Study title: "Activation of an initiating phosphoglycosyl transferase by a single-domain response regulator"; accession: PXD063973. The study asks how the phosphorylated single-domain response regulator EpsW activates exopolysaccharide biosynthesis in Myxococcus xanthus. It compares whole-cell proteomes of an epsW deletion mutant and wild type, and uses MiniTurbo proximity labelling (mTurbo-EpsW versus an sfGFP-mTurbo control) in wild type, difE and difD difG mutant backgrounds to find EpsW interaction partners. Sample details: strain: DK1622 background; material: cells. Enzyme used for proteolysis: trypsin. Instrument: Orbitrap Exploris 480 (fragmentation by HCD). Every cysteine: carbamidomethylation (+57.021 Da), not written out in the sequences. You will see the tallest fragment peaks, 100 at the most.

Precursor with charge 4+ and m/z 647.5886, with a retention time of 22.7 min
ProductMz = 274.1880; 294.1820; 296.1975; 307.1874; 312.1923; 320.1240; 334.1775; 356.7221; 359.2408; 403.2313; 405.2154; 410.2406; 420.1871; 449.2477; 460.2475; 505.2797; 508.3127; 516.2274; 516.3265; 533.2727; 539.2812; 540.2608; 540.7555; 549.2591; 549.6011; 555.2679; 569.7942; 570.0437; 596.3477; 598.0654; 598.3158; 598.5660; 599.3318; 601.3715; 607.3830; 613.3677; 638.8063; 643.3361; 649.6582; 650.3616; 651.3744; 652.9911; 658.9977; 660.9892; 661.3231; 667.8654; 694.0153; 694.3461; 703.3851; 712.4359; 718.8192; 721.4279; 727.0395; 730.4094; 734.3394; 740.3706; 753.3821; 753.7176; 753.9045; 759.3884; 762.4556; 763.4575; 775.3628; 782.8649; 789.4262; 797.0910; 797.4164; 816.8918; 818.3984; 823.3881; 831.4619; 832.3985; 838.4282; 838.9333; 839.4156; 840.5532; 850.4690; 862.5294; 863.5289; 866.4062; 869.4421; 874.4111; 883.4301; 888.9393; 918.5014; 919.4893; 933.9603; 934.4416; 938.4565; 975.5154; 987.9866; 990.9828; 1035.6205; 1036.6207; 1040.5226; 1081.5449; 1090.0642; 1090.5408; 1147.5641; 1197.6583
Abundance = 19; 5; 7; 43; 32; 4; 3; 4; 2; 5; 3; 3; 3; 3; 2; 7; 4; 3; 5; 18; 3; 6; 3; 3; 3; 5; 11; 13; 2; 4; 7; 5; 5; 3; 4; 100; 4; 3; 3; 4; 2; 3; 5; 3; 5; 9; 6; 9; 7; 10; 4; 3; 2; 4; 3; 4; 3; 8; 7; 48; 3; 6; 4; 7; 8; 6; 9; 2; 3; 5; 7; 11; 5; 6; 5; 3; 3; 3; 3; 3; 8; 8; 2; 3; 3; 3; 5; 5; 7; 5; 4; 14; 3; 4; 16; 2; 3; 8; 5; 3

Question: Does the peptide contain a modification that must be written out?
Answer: Nope.

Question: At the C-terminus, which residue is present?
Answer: R, arginine.

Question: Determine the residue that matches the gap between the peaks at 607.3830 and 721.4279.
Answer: With a residue mass of 114.0429, asparagine (N) matches the gap of 114.0449.

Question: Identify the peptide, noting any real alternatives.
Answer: TPLPVVNECATAHGGQDKVPLEVR 0.99

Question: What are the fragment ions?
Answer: {"y5": 613.3677, "y21^3": 759.3884, "y5^2": 307.1874, "b3": 312.1923, "y2": 274.1880, "y19^2": 1040.5226, "y18^2": 990.9828, "y21^4 isotope": 570.0437, "y21^4": 569.7942, "y6": 712.4359, "y12^2": 667.8654, "y19^3 isotope": 694.3461, "b17^2": 874.4111, "y16^2": 869.4421, "y15^2": 789.4262, "PVV internal": 296.1975, "y14^2": 753.9045, "y13^2": 703.3851, "y22^4 isotope": 598.3158, "b18^2": 938.4565, "y19^3": 694.0153, "y22^3": 797.0910, "y3": 403.2313, "b3-H2O": 294.1820, "y22^4 2nd isotope": 598.5660, "b19^3": 658.9977, "y17^2": 933.9603, "y11^2": 599.3318, "y18^3 isotope": 661.3231, "b6": 607.3830, "b5": 508.3127, "y22^4": 598.0654, "y6^2": 356.7221, "b19^2": 987.9866, "b8": 850.4690, "y11": 1197.6583, "y20^2": 1090.0642, "PVVNE internal": 539.2812, "PVVN internal": 410.2406, "parent-NH3^4": 643.3361, "b7": 721.4279, "y18^3": 660.9892, "y20^3": 727.0395, "b10": 1081.5449, "b16^2": 816.8918, "y5-NH3": 596.3477}